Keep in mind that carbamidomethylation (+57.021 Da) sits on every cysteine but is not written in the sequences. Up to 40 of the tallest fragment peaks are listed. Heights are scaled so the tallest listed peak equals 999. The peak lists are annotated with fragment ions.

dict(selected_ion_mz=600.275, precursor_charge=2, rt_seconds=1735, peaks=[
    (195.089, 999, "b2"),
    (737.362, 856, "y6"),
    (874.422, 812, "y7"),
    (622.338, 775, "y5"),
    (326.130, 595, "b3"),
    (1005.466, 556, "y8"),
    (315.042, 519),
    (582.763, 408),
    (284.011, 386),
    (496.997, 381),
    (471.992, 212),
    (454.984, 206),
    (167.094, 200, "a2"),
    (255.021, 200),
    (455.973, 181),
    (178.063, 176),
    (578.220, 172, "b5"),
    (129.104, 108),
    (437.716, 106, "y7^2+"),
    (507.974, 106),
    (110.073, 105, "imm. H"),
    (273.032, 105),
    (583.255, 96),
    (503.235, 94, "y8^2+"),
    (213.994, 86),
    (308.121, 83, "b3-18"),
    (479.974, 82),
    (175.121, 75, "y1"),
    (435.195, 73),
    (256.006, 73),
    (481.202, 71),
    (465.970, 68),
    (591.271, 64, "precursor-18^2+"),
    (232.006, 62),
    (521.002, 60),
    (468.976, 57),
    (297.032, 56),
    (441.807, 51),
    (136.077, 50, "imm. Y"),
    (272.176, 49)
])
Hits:
1) GHMHN(deam)GLNYR: 0.99
Elemental formula: C50H74N18O15S; Bonds covered: 5 of 9; Protein's organism: Homo sapiens

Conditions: The sample analysed here came from Homo sapiens. Digestion enzyme: trypsin. Fragmentation: HCD.